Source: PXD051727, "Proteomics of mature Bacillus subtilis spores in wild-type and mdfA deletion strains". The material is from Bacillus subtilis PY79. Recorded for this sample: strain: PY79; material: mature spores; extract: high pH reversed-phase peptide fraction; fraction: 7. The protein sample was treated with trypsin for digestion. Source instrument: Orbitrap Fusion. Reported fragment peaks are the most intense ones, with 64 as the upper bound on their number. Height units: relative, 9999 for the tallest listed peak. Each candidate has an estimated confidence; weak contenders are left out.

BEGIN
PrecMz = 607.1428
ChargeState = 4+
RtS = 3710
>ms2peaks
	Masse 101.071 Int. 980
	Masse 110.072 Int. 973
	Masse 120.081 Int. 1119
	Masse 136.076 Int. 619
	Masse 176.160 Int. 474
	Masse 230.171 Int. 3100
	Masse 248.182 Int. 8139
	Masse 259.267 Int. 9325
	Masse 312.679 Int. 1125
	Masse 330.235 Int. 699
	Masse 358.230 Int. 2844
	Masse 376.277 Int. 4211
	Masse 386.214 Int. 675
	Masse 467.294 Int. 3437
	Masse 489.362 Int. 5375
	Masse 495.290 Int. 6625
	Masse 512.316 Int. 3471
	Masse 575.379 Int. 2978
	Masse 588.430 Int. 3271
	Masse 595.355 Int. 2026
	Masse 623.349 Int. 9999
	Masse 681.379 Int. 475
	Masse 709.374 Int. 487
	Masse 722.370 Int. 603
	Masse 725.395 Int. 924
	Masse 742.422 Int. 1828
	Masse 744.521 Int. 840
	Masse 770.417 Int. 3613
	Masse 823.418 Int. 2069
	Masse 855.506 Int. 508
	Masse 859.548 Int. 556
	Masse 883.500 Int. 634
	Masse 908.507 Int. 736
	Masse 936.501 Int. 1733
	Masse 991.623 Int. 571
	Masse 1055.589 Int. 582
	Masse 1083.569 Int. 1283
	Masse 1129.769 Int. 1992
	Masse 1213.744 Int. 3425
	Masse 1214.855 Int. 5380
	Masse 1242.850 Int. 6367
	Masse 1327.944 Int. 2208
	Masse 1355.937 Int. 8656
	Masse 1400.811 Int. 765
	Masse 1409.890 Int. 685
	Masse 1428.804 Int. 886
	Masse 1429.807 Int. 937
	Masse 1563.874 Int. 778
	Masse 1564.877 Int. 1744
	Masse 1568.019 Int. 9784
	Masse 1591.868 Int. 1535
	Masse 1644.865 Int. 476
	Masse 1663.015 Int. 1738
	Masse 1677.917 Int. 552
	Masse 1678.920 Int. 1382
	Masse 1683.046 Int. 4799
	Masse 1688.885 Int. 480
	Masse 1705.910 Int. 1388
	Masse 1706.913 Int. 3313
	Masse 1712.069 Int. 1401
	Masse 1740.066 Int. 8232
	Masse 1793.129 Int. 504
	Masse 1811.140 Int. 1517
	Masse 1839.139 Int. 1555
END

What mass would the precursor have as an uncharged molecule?
It comes to 2424.542 Da, via (m/z − 1.00728) × 4.

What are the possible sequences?
[TMT6plex]-K[TMT6plex]K[TMT6plex]QGILPDNGVVLK[TMT6plex]
Est. probability: 90%
Competing matches: -

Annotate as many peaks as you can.
y1 (376.277), y2 (489.362), y3 (588.430), y5 (744.521), y13 (1839.139), b4 (1129.769), b5 (1242.850), b6 (1355.937), b8 (1568.019), a5 (1214.855), a6 (1327.944), imm(Q) (101.071), whole tag (230.171)

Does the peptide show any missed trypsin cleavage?
2; cleavage was missed after K1 and K2.

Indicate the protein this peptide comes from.
Phosphoglucomutase (pgcA, P18159), residues 341 to 354.